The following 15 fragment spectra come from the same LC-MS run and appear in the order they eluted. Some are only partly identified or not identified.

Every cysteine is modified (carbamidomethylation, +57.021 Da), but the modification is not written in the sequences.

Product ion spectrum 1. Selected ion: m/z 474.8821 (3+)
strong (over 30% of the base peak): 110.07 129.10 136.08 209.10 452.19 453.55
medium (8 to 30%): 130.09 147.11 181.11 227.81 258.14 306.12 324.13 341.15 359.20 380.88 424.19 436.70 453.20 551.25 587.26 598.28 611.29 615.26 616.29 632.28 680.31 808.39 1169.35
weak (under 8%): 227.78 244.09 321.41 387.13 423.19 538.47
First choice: HADQYKEQM[Oxidation]EK [0.99]
Elemental formula: C59H91N17O22S | Matched intensity: 76% | Bonds covered: 8 of 10 | Organism: Mus musculus | Order not shown by the fragments: H1-A2, M9-E10
What each peak is:
| m/z | ion |
|---|---|
| 110.07 | imm H |
| 129.10 | y1-H2O+ |
| 130.09 | y1-NH3+ |
| 136.08 | imm Y |
| 147.11 | y1+ |
| 181.11 | a2+ |
| 209.10 | b2+ |
| 244.09 | int DQ |
| 258.14 | y2-H2O+ |
| 306.12 | b3-H2O+ |
| 324.13 | b3+ |
| 423.19 | y3+ |
| 436.70 | b7++ |
| 452.19 | b4+ |
| 453.55 | parent-CH4SO+++ |
| 551.25 | y4+ |
| 587.26 | a5+ |
| 615.26 | b5+ |
| 680.31 | y5+ |
| 808.39 | y6+ |

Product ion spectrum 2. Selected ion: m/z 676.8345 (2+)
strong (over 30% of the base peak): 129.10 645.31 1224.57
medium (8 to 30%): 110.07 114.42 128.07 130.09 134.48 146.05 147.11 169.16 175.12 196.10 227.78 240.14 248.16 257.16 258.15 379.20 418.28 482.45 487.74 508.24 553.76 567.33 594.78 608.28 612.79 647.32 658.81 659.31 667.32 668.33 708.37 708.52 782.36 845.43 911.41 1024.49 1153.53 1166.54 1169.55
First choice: KAEIEHHEMTK [0.99]
Elemental formula: C57H93N17O19S | Matched intensity: 64% | Bonds covered: 10 of 10 | Organism: Mus musculus | Order not shown by the fragments: none
What each peak is:
| m/z | ion |
|---|---|
| 110.07 | imm H |
| 129.10 | y1-H2O+ |
| 130.09 | y1-NH3+ |
| 147.11 | y1+ |
| 248.16 | y2+ |
| 379.20 | y3+ |
| 487.74 | b8++ |
| 508.24 | y4+ |
| 594.78 | b10-H2O++ |
| 612.79 | y10++ |
| 645.31 | y5+ |
| 668.33 | parent-NH3++ |
| 708.37 | b6+ |
| 782.36 | y6+ |
| 845.43 | b7+ |
| 911.41 | y7+ |
| 1024.49 | y8+ |
| 1153.53 | y9+ |
| 1224.57 | y10+ |

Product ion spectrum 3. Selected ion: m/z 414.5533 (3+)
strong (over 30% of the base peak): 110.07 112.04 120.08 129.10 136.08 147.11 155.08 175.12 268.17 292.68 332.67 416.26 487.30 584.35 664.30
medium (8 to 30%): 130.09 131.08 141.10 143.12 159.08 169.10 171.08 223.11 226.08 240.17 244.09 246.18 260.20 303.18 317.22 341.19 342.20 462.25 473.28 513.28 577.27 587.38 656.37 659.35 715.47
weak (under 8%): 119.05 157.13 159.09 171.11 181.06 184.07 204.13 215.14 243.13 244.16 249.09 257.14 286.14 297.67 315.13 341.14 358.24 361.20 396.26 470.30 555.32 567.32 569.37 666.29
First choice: SANEAITTLHGK [0.90]
Elemental formula: C52H88N16O19 | Matched intensity: 20% | Bonds covered: 6 of 11 | Organism: Mus musculus | Order not shown by the fragments: S1-A2, N3-I6, T8-L9
What each peak is:
| m/z | ion |
|---|---|
| 110.07 | imm H |
| 129.10 | y1-H2O+ |
| 130.09 | y1-NH3+ |
| 131.08 | a2+ |
| 147.11 | y1+ |
| 159.08 | b2+ |
| 204.13 | y2+ |
| 341.19 | y3+ |
| 555.32 | y5+ |
| 656.37 | y6+ |

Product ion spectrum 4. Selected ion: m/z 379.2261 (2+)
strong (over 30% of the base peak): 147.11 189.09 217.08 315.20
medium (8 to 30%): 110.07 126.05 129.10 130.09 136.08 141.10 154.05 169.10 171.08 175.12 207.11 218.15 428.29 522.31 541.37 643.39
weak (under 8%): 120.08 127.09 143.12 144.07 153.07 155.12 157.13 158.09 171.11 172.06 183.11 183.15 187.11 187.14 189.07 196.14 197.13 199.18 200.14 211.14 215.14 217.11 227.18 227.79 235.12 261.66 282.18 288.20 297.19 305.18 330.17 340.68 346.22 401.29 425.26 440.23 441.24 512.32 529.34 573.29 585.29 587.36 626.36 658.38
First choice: SELLPAK [0.95]
Elemental formula: C34H60N8O11 | Matched intensity: 58% | Bonds covered: 5 of 6 | Order not shown by the fragments: S1-E2
What each peak is:
| m/z | ion |
|---|---|
| 129.10 | y1-H2O+ |
| 130.09 | y1-NH3+ |
| 141.10 | int PA-CO |
| 147.11 | y1+ |
| 169.10 | int PA |
| 183.15 | int LP-CO |
| 189.09 | a2+ |
| 199.18 | int LL-CO |
| 200.14 | y2-H2O+ |
| 211.14 | int LP |
| 217.08 | b2+ |
| 218.15 | y2+ |
| 227.18 | int LL |
| 282.18 | int LPA |
| 297.19 | y3-H2O+ |
| 315.20 | y3+ |
| 330.17 | b3+ |
| 428.29 | y4+ |
| 541.37 | y5+ |

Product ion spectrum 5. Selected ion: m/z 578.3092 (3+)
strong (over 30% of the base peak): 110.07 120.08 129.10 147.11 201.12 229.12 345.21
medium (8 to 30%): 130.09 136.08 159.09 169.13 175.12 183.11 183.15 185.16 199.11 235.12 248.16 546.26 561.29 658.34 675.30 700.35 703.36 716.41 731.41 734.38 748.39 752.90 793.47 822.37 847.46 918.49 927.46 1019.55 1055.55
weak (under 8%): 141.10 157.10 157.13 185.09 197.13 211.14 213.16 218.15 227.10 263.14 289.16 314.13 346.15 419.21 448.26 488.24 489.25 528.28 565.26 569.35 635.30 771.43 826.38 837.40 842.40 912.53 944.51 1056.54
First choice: DLVGVGHHFLPSEPTK [0.90]
Elemental formula: C79H121N21O23 | Matched intensity: 63% | Bonds covered: 10 of 15 | Organism: Mus musculus | Order not shown by the fragments: D1-L2, G4-H7, S12-E13
What each peak is:
| m/z | ion |
|---|---|
| 110.07 | imm H |
| 120.08 | imm F |
| 129.10 | y1-H2O+ |
| 130.09 | y1-NH3+ |
| 147.11 | y1+ |
| 157.10 | int VG |
| 183.15 | int LP-CO |
| 185.09 | int PS |
| 185.16 | int LV-CO |
| 199.11 | int PT |
| 201.12 | a2+ |
| 211.14 | int LP |
| 213.16 | int LV |
| 227.10 | int EP |
| 229.12 | b2+ |
| 248.16 | y2+ |
| 314.13 | int PSE |
| 345.21 | y3+ |
| 528.28 | y9++ |
| 561.29 | y5+ |
| 658.34 | y6+ |
| 703.36 | y13++ |
| 734.38 | b14-H2O++ |
| 752.90 | y14++ |
| 771.43 | y7+ |
| 918.49 | y8+ |
| 1055.55 | y9+ |
Likely co-fragmented peptide: KIQQAFPVFEGAEGGR (3+, m/z 578.64): y1+ 175.12, y3+ 289.16, y6+ 546.26, y7+ 675.30, b6+ 716.41, y8+ 822.37, b8+ 912.53

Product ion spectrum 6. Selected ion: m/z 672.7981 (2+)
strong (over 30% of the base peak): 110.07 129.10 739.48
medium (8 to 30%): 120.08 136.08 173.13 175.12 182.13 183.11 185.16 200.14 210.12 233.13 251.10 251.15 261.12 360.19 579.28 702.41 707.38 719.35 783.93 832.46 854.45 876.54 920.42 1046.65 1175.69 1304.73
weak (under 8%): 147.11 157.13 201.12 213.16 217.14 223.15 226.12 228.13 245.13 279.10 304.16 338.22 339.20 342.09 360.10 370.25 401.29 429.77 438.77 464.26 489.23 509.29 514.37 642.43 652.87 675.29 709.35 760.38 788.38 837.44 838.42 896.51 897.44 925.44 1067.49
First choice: EDDMFKDFAAR [0.90]
Elemental formula: C58H85N15O20S | Matched intensity: 10% | Bonds covered: 6 of 10 | Organism: Mus musculus | Order not shown by the fragments: E1-D3, F8-A10
What each peak is:
| m/z | ion |
|---|---|
| 120.08 | imm F |
| 175.12 | y1+ |
| 342.09 | b3-H2O+ |
| 360.10 | b3+ |
| 464.26 | y4+ |
| 579.28 | y5+ |
| 707.38 | y6+ |
| 854.45 | y7+ |
Likely co-fragmented peptide: QVKPYVEEGLHPQIIIR (3+, m/z 673.72): b2+ 228.13, y3+ 401.29, y4+ 514.37, y5+ 642.43, y6+ 739.48, y7+ 876.54, y9+ 1046.65, y10+ 1175.69, y11+ 1304.73

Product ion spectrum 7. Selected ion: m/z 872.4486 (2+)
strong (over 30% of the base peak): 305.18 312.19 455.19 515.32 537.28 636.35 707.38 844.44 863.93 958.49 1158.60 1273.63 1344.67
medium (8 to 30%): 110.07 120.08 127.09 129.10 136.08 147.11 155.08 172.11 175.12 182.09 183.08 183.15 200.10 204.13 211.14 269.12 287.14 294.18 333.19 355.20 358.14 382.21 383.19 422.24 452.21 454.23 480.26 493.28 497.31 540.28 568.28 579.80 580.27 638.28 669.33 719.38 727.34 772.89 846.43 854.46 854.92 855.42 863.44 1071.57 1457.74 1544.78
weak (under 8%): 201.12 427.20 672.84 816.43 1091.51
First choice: QASLADSLNHAVGFASR [0.90]
Elemental formula: C74H118N24O25 | Matched intensity: 54% | Bonds covered: 14 of 16 | Organism: Mus musculus | Order not shown by the fragments: Q1-A2, A15-S16
What each peak is:
| m/z | ion |
|---|---|
| 110.07 | imm H |
| 120.08 | imm F |
| 172.11 | a2+ |
| 175.12 | y1+ |
| 182.09 | b2-H2O+ |
| 183.08 | b2-NH3+ |
| 200.10 | b2+ |
| 201.12 | int SL |
| 269.12 | b3-H2O+ |
| 287.14 | b3+ |
| 333.19 | y3+ |
| 382.21 | b4-H2O+ |
| 383.19 | b4-NH3+ |
| 454.23 | b5-NH3+ |
| 480.26 | y4+ |
| 537.28 | y5+ |
| 568.28 | b6-H2O+ |
| 579.80 | y11++ |
| 636.35 | y6+ |
| 672.84 | y13++ |
| 707.38 | y7+ |
| 772.89 | y15++ |
| 844.44 | y8+ |
| 863.44 | parent-H2O++ |
| 863.93 | parent-NH3++ |
| 958.49 | y9+ |
| 1071.57 | y10+ |
| 1091.51 | b11-NH3+ |
| 1158.60 | y11+ |
| 1273.63 | y12+ |
| 1344.67 | y13+ |
| 1457.74 | y14+ |
| 1544.78 | y15+ |

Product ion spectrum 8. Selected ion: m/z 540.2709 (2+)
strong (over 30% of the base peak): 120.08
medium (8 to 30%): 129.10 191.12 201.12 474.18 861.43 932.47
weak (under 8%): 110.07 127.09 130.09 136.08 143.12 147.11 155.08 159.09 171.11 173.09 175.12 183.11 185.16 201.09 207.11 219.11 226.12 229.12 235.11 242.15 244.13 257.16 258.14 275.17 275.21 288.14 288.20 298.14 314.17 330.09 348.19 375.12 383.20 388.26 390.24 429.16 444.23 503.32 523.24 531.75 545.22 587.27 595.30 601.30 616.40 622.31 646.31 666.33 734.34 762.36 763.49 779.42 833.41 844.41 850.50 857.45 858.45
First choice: SAVDDGFLQK [0.99]
Elemental formula: C47H74N12O17 | Matched intensity: 37% | Bonds covered: 5 of 9 | Organism: Mus musculus | Order not shown by the fragments: S1-V3, D4-G6
What each peak is:
| m/z | ion |
|---|---|
| 120.08 | imm F |
| 129.10 | y1-H2O+ |
| 130.09 | y1-NH3+ |
| 147.11 | y1+ |
| 257.16 | y2-H2O+ |
| 258.14 | b3+ |
| 275.17 | y2+ |
| 388.26 | y3+ |
| 545.22 | b6+ |
Likely co-fragmented peptide: DLSFLLDKK (2+, m/z 539.81): b2+ 229.12, y2+ 275.21, y3+ 390.24, y4+ 503.32, y5+ 616.40, y7+ 850.50

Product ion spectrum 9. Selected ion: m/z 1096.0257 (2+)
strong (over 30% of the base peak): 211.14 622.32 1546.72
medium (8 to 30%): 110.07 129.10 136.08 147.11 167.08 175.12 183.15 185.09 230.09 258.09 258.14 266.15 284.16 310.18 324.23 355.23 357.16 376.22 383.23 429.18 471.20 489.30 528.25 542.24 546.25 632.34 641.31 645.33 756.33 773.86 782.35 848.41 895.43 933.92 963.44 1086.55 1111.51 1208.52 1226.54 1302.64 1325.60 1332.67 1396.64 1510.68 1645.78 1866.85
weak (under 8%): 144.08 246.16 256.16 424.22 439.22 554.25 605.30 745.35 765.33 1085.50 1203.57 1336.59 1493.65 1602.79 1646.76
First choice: FDPSVVPLQNMDTDSLGEAR [0.90]
Elemental formula: C93H147N25O34S | Matched intensity: 36% | Bonds covered: 10 of 19 | Organism: Mus musculus | Order not shown by the fragments: F1-V5, P7-L8, N10-M11, T13-D14, L16-E18
What each peak is:
| m/z | ion |
|---|---|
| 175.12 | y1+ |
| 246.16 | y2+ |
| 266.15 | int PSV-H2O |
| 284.16 | int PSV |
| 383.23 | int PSVV |
| 429.18 | b4-H2O+ |
| 528.25 | b5-H2O+ |
| 546.25 | b5+ |
| 632.34 | y6+ |
| 645.33 | b6+ |
| 773.86 | y14++ |
| 848.41 | y8+ |
| 963.44 | y9+ |
| 1208.52 | y11+ |
| 1336.59 | y12+ |
| 1546.72 | y14+ |
| 1645.78 | y15+ |
| 1646.76 | b15+ |
Likely co-fragmented peptide: IPIPCVNAVDSELCPTNYK (2+, m/z 1095.53): y1+ 147.11, b2+ 211.14, y2+ 310.18, b3+ 324.23, y3+ 424.22, y5+ 622.32, y6+ 782.35, y9+ 1111.51, y10+ 1226.54, y11+ 1325.60, y12+ 1396.64, y13+ 1510.68, y16+ 1866.85

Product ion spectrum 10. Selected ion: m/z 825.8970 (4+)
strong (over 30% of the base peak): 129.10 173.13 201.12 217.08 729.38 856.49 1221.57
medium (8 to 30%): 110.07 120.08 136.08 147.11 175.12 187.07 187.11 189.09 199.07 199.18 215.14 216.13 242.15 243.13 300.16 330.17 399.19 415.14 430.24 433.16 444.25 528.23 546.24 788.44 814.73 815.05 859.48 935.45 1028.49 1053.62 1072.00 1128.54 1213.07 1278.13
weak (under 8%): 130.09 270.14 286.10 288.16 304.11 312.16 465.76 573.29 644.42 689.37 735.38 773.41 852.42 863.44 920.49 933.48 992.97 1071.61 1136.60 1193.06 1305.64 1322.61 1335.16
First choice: SLSESELIGELSADFDRSTYQDKPSTPAEK [0.90]
Elemental formula: C141H222N36O55 | Matched intensity: 67% | Bonds covered: 13 of 29 | Organism: Mus musculus | Order not shown by the fragments: S1-L2, E4-L7, F15-K23, P24-T26, P27-E29
What each peak is:
| m/z | ion |
|---|---|
| 120.08 | imm F |
| 129.10 | y1-H2O+ |
| 130.09 | y1-NH3+ |
| 136.08 | imm Y |
| 147.11 | y1+ |
| 173.13 | a2+ |
| 187.07 | int GE |
| 189.09 | int ST |
| 199.07 | int SE-H2O |
| 201.12 | b2+ |
| 215.14 | int EL-CO |
| 217.08 | int SE |
| 243.13 | int EL |
| 270.14 | b3-H2O+ |
| 286.10 | int SES-H2O |
| 288.16 | b3+ |
| 300.16 | int IGE |
| 304.11 | int SES |
| 330.17 | y3-NH3+ |
| 399.19 | b4-H2O+ |
| 433.16 | int SESE |
| 444.25 | y4+ |
| 729.38 | y7+ |
| 814.73 | y22+++ |
| 852.42 | y23+++ |
| 935.45 | y16++ |
| 992.97 | y17++ |
| 1028.49 | y18++ |
| 1072.00 | y19++ |
| 1128.54 | y20++ |
| 1193.06 | y21++ |
| 1213.07 | y22-NH3++ |
| 1221.57 | y22++ |
| 1278.13 | y23++ |

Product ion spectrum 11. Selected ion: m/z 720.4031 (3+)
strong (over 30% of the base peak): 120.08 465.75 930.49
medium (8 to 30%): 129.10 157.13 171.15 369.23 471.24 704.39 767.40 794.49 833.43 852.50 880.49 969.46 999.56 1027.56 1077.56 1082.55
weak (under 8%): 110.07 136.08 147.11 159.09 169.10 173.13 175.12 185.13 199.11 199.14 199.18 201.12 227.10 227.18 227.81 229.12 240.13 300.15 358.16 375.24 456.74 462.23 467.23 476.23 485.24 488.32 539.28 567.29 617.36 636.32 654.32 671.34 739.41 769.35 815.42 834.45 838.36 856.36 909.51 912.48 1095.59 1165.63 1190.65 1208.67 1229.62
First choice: ALDLELKGDIEKCLTTIVK [0.60]
What each peak is:
| m/z | ion |
|---|---|
| 129.10 | y1-H2O+ |
| 147.11 | y1+ |
| 157.13 | a2+ |
| 185.13 | b2+ |
| 300.15 | b3+ |
Likely co-fragmented peptide: SDPRDPTSLLFPESELSIR (3+, m/z 720.36): y1+ 175.12, y3+ 375.24, y4+ 488.32, y5+ 617.36, y6+ 704.39, b7+ 769.35, y7+ 833.43, y8+ 930.49, b9+ 969.46, y9+ 1077.56, b10+ 1082.55, b11+ 1229.62

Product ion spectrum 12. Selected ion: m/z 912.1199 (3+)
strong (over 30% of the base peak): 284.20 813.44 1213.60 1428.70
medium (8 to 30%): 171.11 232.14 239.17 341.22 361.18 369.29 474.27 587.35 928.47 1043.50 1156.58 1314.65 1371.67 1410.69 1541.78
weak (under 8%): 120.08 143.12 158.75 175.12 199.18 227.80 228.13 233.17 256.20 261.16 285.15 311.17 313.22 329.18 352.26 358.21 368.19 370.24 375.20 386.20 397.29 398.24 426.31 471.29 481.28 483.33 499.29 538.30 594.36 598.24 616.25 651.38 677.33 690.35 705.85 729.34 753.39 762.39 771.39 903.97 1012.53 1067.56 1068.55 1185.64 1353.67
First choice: IFNMVTDLPQRDPTDTLSPLDMSK [0.60]
What each peak is:
| m/z | ion |
|---|---|
| 120.08 | imm F |
| 233.17 | a2+ |
| 261.16 | b2+ |
| 375.20 | b3+ |
| 690.35 | y6+ |

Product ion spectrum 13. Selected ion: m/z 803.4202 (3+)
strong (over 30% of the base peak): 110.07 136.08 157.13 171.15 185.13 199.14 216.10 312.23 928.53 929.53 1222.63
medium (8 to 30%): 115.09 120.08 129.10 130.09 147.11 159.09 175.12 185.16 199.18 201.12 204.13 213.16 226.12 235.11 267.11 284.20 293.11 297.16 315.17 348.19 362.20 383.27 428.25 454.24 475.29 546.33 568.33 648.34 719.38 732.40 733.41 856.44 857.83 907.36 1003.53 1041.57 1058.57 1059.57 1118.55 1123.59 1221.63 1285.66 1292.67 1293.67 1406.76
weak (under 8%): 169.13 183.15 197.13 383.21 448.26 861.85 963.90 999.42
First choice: SQVLLSLHEMFPAVHAAEMAVK [0.90]
Elemental formula: C108H174N28O30S2 | Matched intensity: 21% | Bonds covered: 9 of 21 | Organism: Mus musculus | Order not shown by the fragments: S1-Q2, L5-F11, P12-V14, A17-E18, M19-V21
What each peak is:
| m/z | ion |
|---|---|
| 110.07 | imm H |
| 120.08 | imm F |
| 129.10 | y1-H2O+ |
| 130.09 | y1-NH3+ |
| 147.11 | y1+ |
| 216.10 | b2+ |
| 297.16 | b3-H2O+ |
| 315.17 | b3+ |
| 428.25 | b4+ |
| 448.26 | y4+ |
| 648.34 | y6+ |
| 719.38 | y7+ |
| 856.44 | y8+ |
| 1123.59 | y11+ |
| 1285.66 | b11+ |

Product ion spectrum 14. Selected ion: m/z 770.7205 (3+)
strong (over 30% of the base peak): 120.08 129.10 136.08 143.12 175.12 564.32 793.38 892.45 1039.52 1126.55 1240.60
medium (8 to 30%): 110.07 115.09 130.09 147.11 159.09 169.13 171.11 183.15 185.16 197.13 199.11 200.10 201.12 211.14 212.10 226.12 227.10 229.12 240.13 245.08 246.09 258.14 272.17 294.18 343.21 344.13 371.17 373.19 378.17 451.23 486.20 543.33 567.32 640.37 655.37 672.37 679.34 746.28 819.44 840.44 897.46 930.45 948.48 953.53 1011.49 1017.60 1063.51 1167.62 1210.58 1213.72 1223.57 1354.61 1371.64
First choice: AQAAKPCILFFDEFESIAPR [0.99]
Elemental formula: C106H160N26O30S | Matched intensity: 23% | Bonds covered: 12 of 19 | Organism: Mus musculus | Order not shown by the fragments: A1-Q2, A3-I8, S16-I17
What each peak is:
| m/z | ion |
|---|---|
| 120.08 | imm F |
| 175.12 | y1+ |
| 200.10 | b2+ |
| 272.17 | y2+ |
| 343.21 | y3+ |
| 371.17 | int PCI |
| 543.33 | y5+ |
| 672.37 | y6+ |
| 819.44 | y7+ |
| 840.44 | b8+ |
| 948.48 | y8+ |
| 953.53 | b9+ |
| 1011.49 | b18-NH3++ |
| 1063.51 | y9+ |
| 1210.58 | y10+ |

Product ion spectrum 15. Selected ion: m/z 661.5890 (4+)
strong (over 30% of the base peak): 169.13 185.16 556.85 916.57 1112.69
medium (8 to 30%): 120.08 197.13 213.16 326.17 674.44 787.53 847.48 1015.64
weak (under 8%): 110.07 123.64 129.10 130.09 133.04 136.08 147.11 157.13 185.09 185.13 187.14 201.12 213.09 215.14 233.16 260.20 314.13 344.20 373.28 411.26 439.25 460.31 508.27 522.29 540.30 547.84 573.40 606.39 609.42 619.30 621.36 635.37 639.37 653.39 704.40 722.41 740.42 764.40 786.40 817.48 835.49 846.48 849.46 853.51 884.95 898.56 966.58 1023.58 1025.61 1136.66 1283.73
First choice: ALKETEGGCPDTTFIEDAVHVLLK [0.90]
Elemental formula: C116H187N29O39S | Matched intensity: 13% | Bonds covered: 9 of 23 | Organism: Mus musculus | Order not shown by the fragments: A1-L2, K3-G8, P10-T13, E16-V21
What each peak is:
| m/z | ion |
|---|---|
| 110.07 | imm H |
| 120.08 | imm F |
| 129.10 | y1-H2O+ |
| 130.09 | y1-NH3+ |
| 133.04 | imm C(cam) |
| 147.11 | y1+ |
| 157.13 | a2+ |
| 185.13 | b2+ |
| 187.14 | y3++ |
| 260.20 | y2+ |
| 373.28 | y3+ |
| 439.25 | y8-NH3++ |
| 786.40 | b8+ |
| 849.46 | y15++ |
| 1023.58 | y9+ |
| 1136.66 | y10+ |
| 1283.73 | y11+ |

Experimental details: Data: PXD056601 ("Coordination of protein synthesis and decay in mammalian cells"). The sample derives from Mus musculus. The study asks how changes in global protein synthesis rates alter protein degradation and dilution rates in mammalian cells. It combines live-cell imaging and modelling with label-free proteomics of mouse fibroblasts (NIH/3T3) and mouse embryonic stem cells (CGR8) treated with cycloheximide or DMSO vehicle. Digested with trypsin. Spectra were acquired by HCD fragmentation; the instrument was Orbitrap Exploris 480.